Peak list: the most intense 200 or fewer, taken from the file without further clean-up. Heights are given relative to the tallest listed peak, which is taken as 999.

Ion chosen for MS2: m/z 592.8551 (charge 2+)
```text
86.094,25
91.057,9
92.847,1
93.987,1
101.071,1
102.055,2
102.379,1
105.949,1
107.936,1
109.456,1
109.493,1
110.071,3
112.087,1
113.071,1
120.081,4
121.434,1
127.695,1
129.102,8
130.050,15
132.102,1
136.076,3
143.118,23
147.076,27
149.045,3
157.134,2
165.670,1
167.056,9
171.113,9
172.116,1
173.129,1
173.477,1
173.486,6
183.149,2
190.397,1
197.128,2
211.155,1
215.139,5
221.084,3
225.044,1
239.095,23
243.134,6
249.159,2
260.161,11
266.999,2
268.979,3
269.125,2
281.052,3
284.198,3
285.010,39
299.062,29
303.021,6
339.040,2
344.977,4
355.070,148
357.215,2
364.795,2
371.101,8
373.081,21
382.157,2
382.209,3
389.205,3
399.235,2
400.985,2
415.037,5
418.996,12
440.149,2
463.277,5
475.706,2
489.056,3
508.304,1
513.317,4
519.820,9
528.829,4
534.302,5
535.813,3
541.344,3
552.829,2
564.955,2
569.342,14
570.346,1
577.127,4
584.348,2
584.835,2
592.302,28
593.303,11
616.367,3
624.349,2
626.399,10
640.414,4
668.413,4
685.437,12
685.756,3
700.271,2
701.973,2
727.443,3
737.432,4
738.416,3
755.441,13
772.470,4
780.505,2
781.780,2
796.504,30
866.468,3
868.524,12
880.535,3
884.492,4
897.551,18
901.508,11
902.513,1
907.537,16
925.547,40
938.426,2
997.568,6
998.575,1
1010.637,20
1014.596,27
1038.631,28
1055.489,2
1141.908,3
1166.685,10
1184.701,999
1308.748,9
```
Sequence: GLLERVKELQ [almost certain]
Modifications: none | Chemical formula: C52H93N15O16 | Precursor mass error: +2.7 ppm | Bond coverage: 8 of 9 | Organism: Homo sapiens | Neutral mass: 1183.696 Da
Explained peaks: 147.076 is y1+, 260.161 is y2+, 389.205 is y3+, 616.367 is y5+, 772.470 is y6+, 901.508 is y7+, 1014.596 is y8+, 171.113 is b2+, 284.198 is b3+, 569.342 is b5+, 668.413 is b6+, 796.504 is b7+, 925.547 is b8+, 463.277 is b8++, 1038.631 is b9+, 519.820 is b9++, 130.050 is y1-NH3+, 243.134 is y2-NH3+, 755.441 is y6-NH3+, 884.492 is y7-NH3+, 997.568 is y8-NH3+, 907.537 is b8-H2O+, 143.118 is a2+, 541.344 is a5+, 640.414 is a6+, 897.551 is a8+, 1010.637 is a9+, 1184.701 is prec+, 86.094 is imm L/I, 101.071 is imm Q, 102.055 is imm E, 112.087 is imm R-NH3, 172.116 is b2+ M+1, 570.346 is b5+ M+1, 902.513 is y7+ M+1, 998.575 is y8-NH3+ M+1

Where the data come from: Sample from Homo sapiens. Conditions of this sample: run type: fraction series; strain: SK-N-MC expressing HLA-A*02:01; material: cells; health: Ewing sarcoma; treatment: untreated; extract: HLA class I peptides (bb7.2 immunoprecipitation); fraction: 3. Sample preparation did not include digestion with a protease. Tandem mass spectra were obtained on Orbitrap Fusion.